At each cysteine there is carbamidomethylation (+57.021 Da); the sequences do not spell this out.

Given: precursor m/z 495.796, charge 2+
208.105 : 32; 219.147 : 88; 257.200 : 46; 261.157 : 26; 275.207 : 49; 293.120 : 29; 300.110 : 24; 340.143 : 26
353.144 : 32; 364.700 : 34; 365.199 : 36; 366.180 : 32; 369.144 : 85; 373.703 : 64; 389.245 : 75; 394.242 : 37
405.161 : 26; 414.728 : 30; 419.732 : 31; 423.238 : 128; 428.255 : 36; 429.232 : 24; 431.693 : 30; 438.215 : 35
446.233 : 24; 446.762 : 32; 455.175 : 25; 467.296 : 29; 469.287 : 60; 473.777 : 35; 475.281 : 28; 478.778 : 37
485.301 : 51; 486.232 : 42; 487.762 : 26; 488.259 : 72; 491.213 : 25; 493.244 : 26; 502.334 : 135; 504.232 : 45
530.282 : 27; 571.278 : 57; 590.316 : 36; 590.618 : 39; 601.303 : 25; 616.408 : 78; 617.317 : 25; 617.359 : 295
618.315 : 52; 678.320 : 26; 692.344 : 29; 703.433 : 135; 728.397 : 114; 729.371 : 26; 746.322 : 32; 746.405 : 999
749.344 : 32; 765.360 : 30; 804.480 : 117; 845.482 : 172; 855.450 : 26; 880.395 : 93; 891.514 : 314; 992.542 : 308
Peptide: VSTSEVLKK (prob. 0.99)
Modified residues: none
Explained intensity: 15%
Bonds covered: 6 of 8
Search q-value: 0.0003
Source protein: 3',5'-cyclic-nucleotide phosphodiesterase (SAMN05444388_101726, A0A1M5H6N7)
Location: 80-88
Protein's organism: Flavobacterium johnsoniae
Neutral mass: 989.577 Da
Order taken from the database: V6-L7
Matched peaks: 275.207 y2 +KK, 616.408 y5 +EVL, 703.433 y6 +S, 804.480 y7 +T, 891.514 y8 +S, 504.232 b5

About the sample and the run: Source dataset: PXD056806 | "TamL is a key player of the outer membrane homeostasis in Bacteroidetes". Organism of origin: Flavobacterium johnsoniae. Conditions of this sample: medium: CYE medium. Proteins were digested with trypsin. Data acquired on timsTOF Pro.